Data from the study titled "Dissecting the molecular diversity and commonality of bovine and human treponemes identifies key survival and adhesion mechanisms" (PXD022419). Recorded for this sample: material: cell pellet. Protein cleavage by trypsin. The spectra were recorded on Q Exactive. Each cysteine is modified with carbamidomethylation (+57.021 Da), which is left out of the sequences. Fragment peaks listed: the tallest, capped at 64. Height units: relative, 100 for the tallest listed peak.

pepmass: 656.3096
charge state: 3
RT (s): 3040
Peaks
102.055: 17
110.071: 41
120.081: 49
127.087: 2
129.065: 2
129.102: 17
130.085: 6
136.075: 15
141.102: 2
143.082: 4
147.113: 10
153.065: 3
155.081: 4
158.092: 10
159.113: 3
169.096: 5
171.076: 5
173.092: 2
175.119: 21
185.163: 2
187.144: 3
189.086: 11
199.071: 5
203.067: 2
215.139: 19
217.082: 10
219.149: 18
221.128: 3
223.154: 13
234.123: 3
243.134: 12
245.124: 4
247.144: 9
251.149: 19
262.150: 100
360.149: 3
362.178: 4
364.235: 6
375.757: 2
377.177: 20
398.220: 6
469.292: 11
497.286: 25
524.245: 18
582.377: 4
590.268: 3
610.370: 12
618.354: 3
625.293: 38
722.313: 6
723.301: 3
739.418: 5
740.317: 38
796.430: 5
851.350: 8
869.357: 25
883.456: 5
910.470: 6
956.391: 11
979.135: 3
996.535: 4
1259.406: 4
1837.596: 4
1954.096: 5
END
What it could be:
1. VFLHIEGNTSEDTFDSR (99%)
Mods: none; Chemical formula: C85H127N23O31; Calculated mass: 1965.9068 Da; Precursor error: +0.1 ppm; Bond coverage: 14 of 16; Protein: NusG domain-containing protein (HMPREF9195_01886, A0AA87NQ00)
Peaks accounted for: 102.055: imm(E); 110.071: imm(H); 120.081: imm(F); 158.092: y1-NH3; 171.076: internal TS-H2O; 175.119: y1; 189.086: internal TS; 199.071: internal SE-H2O; 203.067: internal DS; 215.139: internal IE-CO; 217.082: internal SE; 219.149: a2; 223.154: internal LH-CO; 243.134: internal IE; 245.124: y2-NH3; 247.144: b2; 251.149: internal LH; 262.150: y2; 360.149: y3-NH3; 364.235: internal LHI; 377.177: y3; 398.220: internal FLH; 469.292: a4; 497.286: b4; 524.245: y4; 582.377: a5; 610.370: b5; 625.293: y5; 722.313: y6-H2O; 739.418: b6; 740.317: y6; 796.430: b7; 851.350: y7-H2O; 869.357: y7; 910.470: b8; 956.391: y8